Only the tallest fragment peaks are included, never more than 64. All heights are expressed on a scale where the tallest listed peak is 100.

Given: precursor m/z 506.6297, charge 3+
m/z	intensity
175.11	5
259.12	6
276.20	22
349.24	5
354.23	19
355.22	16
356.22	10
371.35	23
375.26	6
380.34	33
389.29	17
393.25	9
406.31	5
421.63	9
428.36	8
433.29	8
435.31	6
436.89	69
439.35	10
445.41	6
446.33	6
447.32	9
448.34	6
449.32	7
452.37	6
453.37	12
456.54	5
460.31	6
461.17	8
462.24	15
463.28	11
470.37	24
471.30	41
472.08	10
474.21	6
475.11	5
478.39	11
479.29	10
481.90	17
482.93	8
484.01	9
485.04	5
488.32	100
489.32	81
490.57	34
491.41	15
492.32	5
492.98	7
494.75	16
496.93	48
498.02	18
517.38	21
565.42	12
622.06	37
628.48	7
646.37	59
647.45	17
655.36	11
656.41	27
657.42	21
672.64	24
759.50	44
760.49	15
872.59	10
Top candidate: (+229.16)-DVTTLIEQITR
Certainty: near certain, 99%
Mods: a TMT 6/10/11-plex tag on the N-terminus | Chemical formula: C63[13C]4H117N16[15N]O22 | Monoisotopic mass: 1516.8664 Da | Precursor mass error: +0.6 ppm | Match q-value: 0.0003
Fragment annotation:
| m/z | ion |
|---|---|
| 436.89 | y7^2 or b6^2 |
| 646.37 | y5 or b4 |
| 759.50 | y6 or b5 |
| 622.06 | b9^2 |
| 380.34 | y6^2 or b5^2 |
| 672.64 | b10^2 |
| 276.20 | y2 |
| 517.38 | y4 |
| 389.29 | y3 |
| 565.42 | b8^2 |
| 872.59 | y7 or b6 |
| 175.11 | y1 |

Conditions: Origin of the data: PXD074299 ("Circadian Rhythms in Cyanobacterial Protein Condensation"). Sample: Synechococcus elongatus PCC 7942 = FACHB-805. Sample details: strain: PCC 7942; time: dawn; extract: insoluble pellet fraction. The protease used was trypsin. The peptide ions were fragmented by CID; the mass spectrometer was Orbitrap Fusion Lumos. The fragment scans are low resolution (about ±0.5 m/z).